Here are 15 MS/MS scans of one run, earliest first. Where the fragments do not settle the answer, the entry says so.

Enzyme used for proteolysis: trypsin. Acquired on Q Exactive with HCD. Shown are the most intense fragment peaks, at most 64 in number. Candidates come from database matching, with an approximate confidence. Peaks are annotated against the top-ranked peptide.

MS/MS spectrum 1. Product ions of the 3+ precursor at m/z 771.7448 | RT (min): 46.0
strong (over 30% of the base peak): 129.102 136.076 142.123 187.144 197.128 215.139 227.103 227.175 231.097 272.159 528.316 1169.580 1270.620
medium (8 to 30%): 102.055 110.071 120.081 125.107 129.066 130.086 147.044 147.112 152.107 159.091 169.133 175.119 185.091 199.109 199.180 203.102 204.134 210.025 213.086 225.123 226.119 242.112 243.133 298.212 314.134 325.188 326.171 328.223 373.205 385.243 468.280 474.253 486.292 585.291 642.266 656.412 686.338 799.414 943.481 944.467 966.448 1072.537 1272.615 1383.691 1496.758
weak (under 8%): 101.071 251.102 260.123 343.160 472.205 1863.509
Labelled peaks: 147.11 y1, 204.13 y2, 152.11 y3++, 528.32 y6, 656.41 y7, 943.48 y10, 1072.54 y11, 1169.58 y12, 585.29 y12++, 1270.62 y13, 1383.69 y14, 215.14 b2, 129.10 y1-H2O, 130.09 y1-NH3, 197.13 b2-H2O, 326.17 b3-H2O, 686.34 b7-H2O, 799.41 b8-H2O, 187.14 a2, 101.07 int(GA-CO), 129.07 int(GA), 185.09 int(TT-H2O), 199.11 int(TP), 199.18 int(IL-CO), 203.10 int(TT), 213.09 int(TE-H2O), 226.12 int(PGA), 227.10 int(PE), 227.18 int(IL), 231.10 int(TE), 242.11 int(TSA-H2O), 260.12 int(TSA), 272.16 int(SAI), 298.21 int(AIL), 325.19 int(PGAV), 328.22 int(LIT), 373.21 int(TSAI), 385.24 int(SAIL), 102.06 E immonium
Peptide: LTETTSAILITPEGDDKPGAVGK, 0.99
Calculated monoisotopic mass: 2312.2111 Da
Backbone bonds with an ion: 11 of 22
Neutral mass: 2312.213 Da

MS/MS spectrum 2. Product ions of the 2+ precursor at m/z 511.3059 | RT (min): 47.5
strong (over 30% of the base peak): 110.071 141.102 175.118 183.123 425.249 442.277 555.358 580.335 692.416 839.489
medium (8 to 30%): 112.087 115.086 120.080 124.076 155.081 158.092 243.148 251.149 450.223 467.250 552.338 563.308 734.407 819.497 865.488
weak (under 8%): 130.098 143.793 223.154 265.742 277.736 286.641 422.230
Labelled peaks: 175.12 y1, 442.28 y4, 555.36 y5, 692.42 y6, 839.49 y7, 183.12 b1, 467.25 b3, 580.34 b4, 734.41 b6, 158.09 y1-NH3, 425.25 y4-NH3, 450.22 b3-NH3, 563.31 b4-NH3, 552.34 a4, 155.08 int(PG), 223.15 int(HL-CO), 251.15 int(HL), 110.07 H immonium, 112.09 R-NH3 immonium, 120.08 F immonium
Peptide: [Delta:H(2)C(2)]-RFHLPGIR, 0.90
Calculated monoisotopic mass: 1020.5981 Da
Backbone bonds with an ion: 6 of 7
Neutral mass: 1020.597 Da

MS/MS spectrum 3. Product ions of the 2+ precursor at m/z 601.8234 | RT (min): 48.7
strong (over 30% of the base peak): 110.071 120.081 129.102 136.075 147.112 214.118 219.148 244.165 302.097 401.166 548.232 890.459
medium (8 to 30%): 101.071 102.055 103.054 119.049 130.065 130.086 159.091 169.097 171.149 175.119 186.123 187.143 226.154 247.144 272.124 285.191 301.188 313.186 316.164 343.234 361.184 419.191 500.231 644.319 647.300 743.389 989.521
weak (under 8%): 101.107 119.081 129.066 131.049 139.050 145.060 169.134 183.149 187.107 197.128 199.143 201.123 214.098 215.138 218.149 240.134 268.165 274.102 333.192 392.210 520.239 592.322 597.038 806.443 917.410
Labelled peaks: 147.11 y1, 244.17 y2, 343.23 y3, 644.32 y5, 743.39 y6, 890.46 y7, 989.52 y8, 214.12 b3, 313.19 b4, 129.10 y1-H2O, 130.09 y1-NH3, 226.15 y2-H2O, 186.12 a3, 285.19 a4, 169.13 int(VP-CO), 171.15 int(VV-CO), 197.13 int(VP), 199.14 int(VV), 219.15 int(VF-CO), 247.14 int(VF), 272.12 int(VD[Carbamidomethyl]), 274.10 int(D[Carbamidomethyl]E-CO), 302.10 int(D[Carbamidomethyl]E), 401.17 int(VD[Carbamidomethyl]E), 419.19 int(FVD[Carbamidomethyl]), 500.23 int(VD[Carbamidomethyl]EV), 548.23 int(FVD[Carbamidomethyl]E), 101.11 K immonium, 102.06 E immonium, 120.08 F immonium
Peptide: GGVVFVD[Carbamidomethyl]EVPK, 0.50; alternatively GGVVFVDE[Carbamidomethyl]VPK, 0.25
Neutral mass: 1201.632 Da

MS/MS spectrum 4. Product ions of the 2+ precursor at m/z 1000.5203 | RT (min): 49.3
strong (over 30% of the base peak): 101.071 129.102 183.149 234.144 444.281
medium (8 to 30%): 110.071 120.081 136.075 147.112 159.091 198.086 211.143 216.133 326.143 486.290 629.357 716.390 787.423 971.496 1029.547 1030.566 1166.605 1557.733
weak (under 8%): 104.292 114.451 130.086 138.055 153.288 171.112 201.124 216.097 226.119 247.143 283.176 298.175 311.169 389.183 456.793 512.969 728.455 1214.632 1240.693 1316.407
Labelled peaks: 147.11 y1, 234.14 y2, 444.28 y4, 629.36 y7, 716.39 y8, 787.42 y9, 1029.55 y11, 1166.61 y12, 971.50 b8, 129.10 y1-H2O, 130.09 y1-NH3, 216.13 y2-H2O, 389.18 b3-H2O, 183.15 int(PL-CO), 198.09 int(ASG-H2O), 201.12 int(LS), 211.14 int(PL), 216.10 int(ASG), 226.12 int(GAP), 298.18 int(PLS), 110.07 H immonium, 136.08 Y immonium
Peptide: KYDLSNLHEIASGGAPLSK, 0.90
Calculated monoisotopic mass: 1999.0375 Da
Backbone bonds with an ion: 8 of 18
Neutral mass: 1999.026 Da

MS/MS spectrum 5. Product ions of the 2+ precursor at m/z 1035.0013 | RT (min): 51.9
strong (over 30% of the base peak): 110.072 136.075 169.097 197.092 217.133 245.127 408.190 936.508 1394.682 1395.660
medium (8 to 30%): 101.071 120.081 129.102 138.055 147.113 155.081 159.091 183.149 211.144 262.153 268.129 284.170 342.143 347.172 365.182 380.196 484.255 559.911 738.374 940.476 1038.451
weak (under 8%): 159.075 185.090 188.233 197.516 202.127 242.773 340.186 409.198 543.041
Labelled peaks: no ion series assigned
Peptide: no peptide assigned
Neutral mass: 2067.988 Da

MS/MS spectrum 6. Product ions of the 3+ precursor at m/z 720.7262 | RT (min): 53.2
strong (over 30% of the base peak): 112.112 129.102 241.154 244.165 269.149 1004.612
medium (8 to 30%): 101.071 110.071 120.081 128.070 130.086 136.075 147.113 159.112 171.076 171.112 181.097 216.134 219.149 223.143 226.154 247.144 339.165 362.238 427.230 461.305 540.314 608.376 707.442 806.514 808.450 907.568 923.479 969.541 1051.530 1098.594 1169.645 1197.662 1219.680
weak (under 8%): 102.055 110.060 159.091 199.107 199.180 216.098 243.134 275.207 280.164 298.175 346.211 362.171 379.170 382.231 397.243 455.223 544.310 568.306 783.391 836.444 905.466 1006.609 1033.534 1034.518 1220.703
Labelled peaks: 147.11 y1, 275.21 y2, 362.24 y3, 461.31 y4, 608.38 y5, 707.44 y6, 806.51 y7, 907.57 y8, 1004.61 y9, 269.15 b2, 382.23 b3, 129.10 y1-H2O, 130.09 y1-NH3, 923.48 b8-H2O, 128.07 a1, 241.15 a2, 280.16 int(PTV-H2O), 298.18 int(PTV), 346.21 int(VVF), 397.24 int(PTVV), 544.31 int(PTVVF), 101.07 Q immonium, 102.06 E immonium, 120.08 F immonium
Peptide: [Delta:H(2)C(2)]-ELLNSMNISQPTVVFVSKK, 0.90
Calculated monoisotopic mass: 2159.1660 Da
Backbone bonds with an ion: 11 of 18
Neutral mass: 2159.157 Da

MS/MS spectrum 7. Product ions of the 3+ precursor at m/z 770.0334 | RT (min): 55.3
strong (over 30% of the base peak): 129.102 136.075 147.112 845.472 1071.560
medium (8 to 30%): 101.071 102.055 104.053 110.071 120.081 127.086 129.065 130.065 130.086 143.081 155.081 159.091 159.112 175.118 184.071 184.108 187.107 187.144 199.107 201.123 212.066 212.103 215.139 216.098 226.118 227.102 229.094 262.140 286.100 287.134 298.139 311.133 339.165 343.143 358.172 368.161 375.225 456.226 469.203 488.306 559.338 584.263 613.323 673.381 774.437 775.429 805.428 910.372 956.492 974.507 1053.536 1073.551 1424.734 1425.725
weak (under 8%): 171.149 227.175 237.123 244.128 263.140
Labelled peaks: 147.11 y1, 262.14 y2, 375.23 y3, 488.31 y4, 559.34 y5, 673.38 y6, 774.44 y7, 845.47 y8, 974.51 y9, 1071.56 y10, 212.10 b2, 343.14 b3, 456.23 b4, 910.37 b8, 129.10 y1-H2O, 130.09 y1-NH3, 244.13 y2-H2O, 956.49 y9-H2O, 1053.54 y10-H2O, 184.11 a2, 199.11 int(PE-CO), 216.10 int(TN), 227.10 int(PE), 227.18 int(LI), 229.09 int(NN), 263.14 int(YV), 287.13 int(ATN), 298.14 int(PEA), 358.17 int(ATNA), 584.26 int(PEATNA), 102.06 E immonium, 104.05 M immonium, 136.08 Y immonium
Peptide: [Carbamidomethyl]-GPMIM[Oxidation]SGYVNNPEATNALIDK, 0.70
Neutral mass: 2307.078 Da

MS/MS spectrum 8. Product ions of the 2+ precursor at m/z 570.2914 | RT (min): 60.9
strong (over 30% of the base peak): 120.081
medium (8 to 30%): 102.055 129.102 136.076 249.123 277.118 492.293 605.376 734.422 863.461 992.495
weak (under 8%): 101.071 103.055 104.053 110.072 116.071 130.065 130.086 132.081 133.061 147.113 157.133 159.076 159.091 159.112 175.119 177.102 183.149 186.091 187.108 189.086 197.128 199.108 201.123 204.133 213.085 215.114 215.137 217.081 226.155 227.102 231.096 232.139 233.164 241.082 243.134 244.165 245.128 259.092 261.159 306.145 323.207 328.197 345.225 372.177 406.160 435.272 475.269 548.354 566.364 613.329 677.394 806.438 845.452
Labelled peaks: no ion series assigned
Peptide: unknown
Neutral mass: 1138.568 Da

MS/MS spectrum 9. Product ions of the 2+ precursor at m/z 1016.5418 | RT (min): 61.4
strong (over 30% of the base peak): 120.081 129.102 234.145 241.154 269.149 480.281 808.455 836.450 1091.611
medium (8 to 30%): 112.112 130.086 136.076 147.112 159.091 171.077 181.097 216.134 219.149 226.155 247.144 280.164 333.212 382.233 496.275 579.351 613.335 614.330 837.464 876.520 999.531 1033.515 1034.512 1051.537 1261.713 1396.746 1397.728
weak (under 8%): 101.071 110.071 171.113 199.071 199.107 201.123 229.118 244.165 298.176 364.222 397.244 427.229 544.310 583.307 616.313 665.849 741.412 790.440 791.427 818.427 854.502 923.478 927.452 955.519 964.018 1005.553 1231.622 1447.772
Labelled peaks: 147.11 y1, 234.15 y2, 333.21 y3, 480.28 y4, 579.35 y5, 876.52 y8, 1091.61 y10, 269.15 b2, 382.23 b3, 496.28 b4, 583.31 b5, 129.10 y1-H2O, 130.09 y1-NH3, 216.13 y2-H2O, 364.22 b3-H2O, 241.15 a2, 171.11 int(PT-CO), 181.10 int(PT-H2O), 199.11 int(PT), 201.12 int(IS), 219.15 int(VF-CO), 247.14 int(VF), 280.16 int(PTV-H2O), 298.18 int(PTV), 397.24 int(PTVV), 544.31 int(PTVVF), 101.07 Q immonium, 120.08 F immonium
Peptide: [Delta:H(2)C(2)]-ELLNSMNISQPTVVFVSK, 0.90
Calculated monoisotopic mass: 2031.0711 Da
Backbone bonds with an ion: 11 of 17
Neutral mass: 2031.069 Da

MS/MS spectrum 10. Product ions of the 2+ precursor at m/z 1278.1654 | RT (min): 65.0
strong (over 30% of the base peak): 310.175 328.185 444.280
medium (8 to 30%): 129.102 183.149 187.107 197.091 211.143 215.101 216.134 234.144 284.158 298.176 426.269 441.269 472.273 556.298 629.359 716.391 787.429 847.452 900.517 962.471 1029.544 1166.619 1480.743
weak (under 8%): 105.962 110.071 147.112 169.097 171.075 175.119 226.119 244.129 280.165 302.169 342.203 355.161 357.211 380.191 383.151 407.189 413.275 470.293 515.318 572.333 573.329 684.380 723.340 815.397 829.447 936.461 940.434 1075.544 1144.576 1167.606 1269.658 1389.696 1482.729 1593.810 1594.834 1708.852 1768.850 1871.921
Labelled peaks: 147.11 y1, 234.14 y2, 444.28 y4, 515.32 y5, 572.33 y6, 629.36 y7, 716.39 y8, 787.43 y9, 900.52 y10, 1029.54 y11, 1166.62 y12, 1871.92 y18, 936.46 y18++, 215.10 b2, 328.19 b3, 441.27 b4, 556.30 b5, 684.38 b6, 847.45 b7, 962.47 b8, 129.10 y1-H2O, 216.13 y2-H2O, 426.27 y4-H2O, 197.09 b2-H2O, 310.18 b3-H2O, 829.45 b7-H2O, 1144.58 b10-H2O, 187.11 a2, 413.28 a4, 1269.66 precursor-NH3++, 169.10 int(AP), 183.15 int(PL-CO), 211.14 int(PL), 226.12 int(GAP), 244.13 int(DK), 280.17 int(PLS-H2O), 298.18 int(PLS), 342.20 int(LID), 357.21 int(IDK), 380.19 int(LHE), 407.19 int(DKY), 470.29 int(LIDK), 110.07 H immonium
Peptide: [Delta:H(2)C(2)]-STLIDKYDLSNLHEIASGGAPLSK, 0.90
Calculated monoisotopic mass: 2554.3279 Da
Backbone bonds with an ion: 18 of 23
Neutral mass: 2554.316 Da

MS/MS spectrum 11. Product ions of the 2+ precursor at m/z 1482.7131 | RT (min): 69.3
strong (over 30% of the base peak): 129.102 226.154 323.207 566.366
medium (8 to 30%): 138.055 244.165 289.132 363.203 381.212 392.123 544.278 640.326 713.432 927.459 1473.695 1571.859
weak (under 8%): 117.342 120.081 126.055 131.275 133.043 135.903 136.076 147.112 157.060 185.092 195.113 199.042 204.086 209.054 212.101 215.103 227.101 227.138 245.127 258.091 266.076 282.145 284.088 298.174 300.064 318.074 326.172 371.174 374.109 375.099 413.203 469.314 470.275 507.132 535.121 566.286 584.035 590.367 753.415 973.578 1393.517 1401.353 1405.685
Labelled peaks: 147.11 y1, 244.17 y2, 469.31 y4, 566.37 y5, 713.43 y6, 973.58 y8, 1571.86 y14, 318.07 b2, 375.10 b3, 535.12 b4, 1393.52 b11, 129.10 y1-H2O, 226.15 y2-H2O, 227.14 y2-NH3, 300.06 b2-H2O, 507.13 a4, 1473.70 precursor-H2O++, 298.17 int(TVP), 323.21 int(PPK), 326.17 int(VPE), 371.17 int(PC[Carbamidomethyl]I), 413.20 int(PEVS), 470.28 int(FPPK), 120.08 F immonium, 133.04 C(cam) immonium
Peptide: [Acetyl]-DC[Carbamidomethyl]GC[Carbamidomethyl]KPC[Carbamidomethyl]IC[Carbamidomethyl]TVPEVSSVFIFPPKPK, 0.35
Neutral mass: 2963.412 Da

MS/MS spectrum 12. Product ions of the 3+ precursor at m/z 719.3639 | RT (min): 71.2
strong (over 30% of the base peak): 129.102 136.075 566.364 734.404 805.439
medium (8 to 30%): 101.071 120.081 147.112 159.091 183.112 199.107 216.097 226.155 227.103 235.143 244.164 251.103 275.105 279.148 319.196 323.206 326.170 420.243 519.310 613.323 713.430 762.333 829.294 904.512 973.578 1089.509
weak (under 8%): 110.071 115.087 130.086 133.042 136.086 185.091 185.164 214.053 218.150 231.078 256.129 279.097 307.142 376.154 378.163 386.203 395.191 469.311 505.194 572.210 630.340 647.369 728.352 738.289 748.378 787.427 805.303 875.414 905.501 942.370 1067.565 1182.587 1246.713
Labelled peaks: 147.11 y1, 218.15 y2, 319.20 y3, 420.24 y4, 519.31 y5, 647.37 y6, 734.40 y7, 805.44 y8, 904.51 y9, 1067.57 y10, 1182.59 y11, 275.11 b2, 376.15 b3, 505.19 b4, 762.33 b6, 875.41 b7, 1089.51 b9, 129.10 y1-H2O, 130.09 y1-NH3, 630.34 y6-NH3, 787.43 y8-H2O, 216.10 int(SQ), 251.10 int(DY-CO), 279.10 int(DY), 378.16 int(VDY), 386.20 int(VASQ), 101.07 Q immonium, 136.08 Y immonium
Peptide: [Acetyl]-TMTEKEIVDYVASQVTTAK, 0.85
Calculated monoisotopic mass: 2155.0719 Da
Backbone bonds with an ion: 16 of 18
Neutral mass: 2155.070 Da

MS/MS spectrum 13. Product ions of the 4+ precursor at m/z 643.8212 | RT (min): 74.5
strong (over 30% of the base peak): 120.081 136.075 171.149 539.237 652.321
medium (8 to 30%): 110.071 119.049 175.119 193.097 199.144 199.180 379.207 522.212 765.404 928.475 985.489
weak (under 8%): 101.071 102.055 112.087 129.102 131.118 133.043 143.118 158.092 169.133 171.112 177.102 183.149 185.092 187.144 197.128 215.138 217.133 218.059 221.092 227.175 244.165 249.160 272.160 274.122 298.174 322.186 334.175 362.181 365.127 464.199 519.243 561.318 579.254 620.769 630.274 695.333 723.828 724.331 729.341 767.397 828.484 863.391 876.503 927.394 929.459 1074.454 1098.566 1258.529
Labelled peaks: 175.12 y1, 322.19 y2, 379.21 y3, 539.24 y4, 652.32 y5, 765.40 y6, 928.48 y7, 985.49 y8, 1098.57 y9, 199.14 b2, 158.09 y1-NH3, 362.18 y3-NH3, 522.21 y4-NH3, 171.15 a2, 143.12 int(LG-CO), 169.13 int(VP-CO), 171.11 int(LG), 187.14 int(TL-CO), 193.10 int(GY-CO), 197.13 int(VP), 199.18 int(LI-CO), 215.14 int(TL), 218.06 int(C[Carbamidomethyl]G), 221.09 int(GY), 227.18 int(LI), 272.16 int(TLG), 274.12 int(IC[Carbamidomethyl]), 334.18 int(LGY), 365.13 int(C[Carbamidomethyl]GF), 519.24 int(PFHH), 110.07 H immonium, 112.09 R-NH3 immonium, 120.08 F immonium, 133.04 C(cam) immonium, 136.08 Y immonium
Peptide: VVPFHHGFGM[Oxidation]FTTLGYLIC[Carbamidomethyl]GFR, 0.70; alternatively VVPFH[Oxidation]HGFGMFTTLGYLIC[Carbamidomethyl]GFR, 0.10; alternatively VVPFHH[Oxidation]GFGMFTTLGYLIC[Carbamidomethyl]GFR, 0.10
Neutral mass: 2571.256 Da

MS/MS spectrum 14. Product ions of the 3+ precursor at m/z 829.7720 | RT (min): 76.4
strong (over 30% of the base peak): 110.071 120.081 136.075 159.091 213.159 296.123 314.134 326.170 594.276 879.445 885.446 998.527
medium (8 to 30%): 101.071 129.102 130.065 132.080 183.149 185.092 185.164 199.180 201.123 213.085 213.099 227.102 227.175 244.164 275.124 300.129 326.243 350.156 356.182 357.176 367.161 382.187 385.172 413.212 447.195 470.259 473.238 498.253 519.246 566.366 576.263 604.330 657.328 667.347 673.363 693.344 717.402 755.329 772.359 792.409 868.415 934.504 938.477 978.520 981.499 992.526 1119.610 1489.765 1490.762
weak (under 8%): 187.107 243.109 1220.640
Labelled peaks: 213.10 y2, 350.16 y3, 594.28 y5, 693.34 y6, 792.41 y7, 879.45 y8, 992.53 y9, 1489.77 y14, 213.09 b2, 326.17 b3, 473.24 b4, 772.36 b7, 885.45 b8, 998.53 b9, 755.33 b7-NH3, 868.42 b8-NH3, 981.50 b9-NH3, 185.09 a2, 187.11 int(SV), 199.18 int(II-CO), 201.12 int(LS), 227.18 int(II), 243.11 int(NQ), 275.12 int(HH), 296.12 int(PDT-H2O), 300.13 int(GNQ), 314.13 int(PDT), 382.19 int(PFH), 385.17 int(PDTA), 413.21 int(GNQI), 447.20 int(FGNQ), 498.25 int(PDTAI), 519.25 int(PFHH), 101.07 Q immonium, 110.07 H immonium, 120.08 F immonium, 1490.76 y14 isotope
Peptide: DPIFGNQIIPDTAILSVVPFHHG, 0.99
Calculated monoisotopic mass: 2486.2958 Da
Backbone bonds with an ion: 13 of 22
Neutral mass: 2486.294 Da

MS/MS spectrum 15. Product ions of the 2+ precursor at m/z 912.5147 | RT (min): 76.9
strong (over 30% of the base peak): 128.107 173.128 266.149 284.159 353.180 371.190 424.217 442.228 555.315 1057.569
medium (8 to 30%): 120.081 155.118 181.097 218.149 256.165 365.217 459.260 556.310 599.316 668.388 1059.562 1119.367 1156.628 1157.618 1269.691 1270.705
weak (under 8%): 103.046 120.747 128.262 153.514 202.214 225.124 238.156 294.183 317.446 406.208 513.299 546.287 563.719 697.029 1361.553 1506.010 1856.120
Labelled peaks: 218.15 y2, 365.22 y3, 599.32 y5, 1057.57 y9, 1156.63 y10, 284.16 b2, 371.19 b3, 442.23 b4, 555.32 b5, 266.15 b2-H2O, 353.18 b3-H2O, 424.22 b4-H2O, 128.11 a1, 256.17 a2, 459.26 int(PTLF), 546.29 int(PTLFS), 120.08 F immonium
Peptide: [Acetyl]-IQSALLVPTLFSFFAK, 0.90
Calculated monoisotopic mass: 1823.0233 Da
Backbone bonds with an ion: 9 of 15
Neutral mass: 1823.015 Da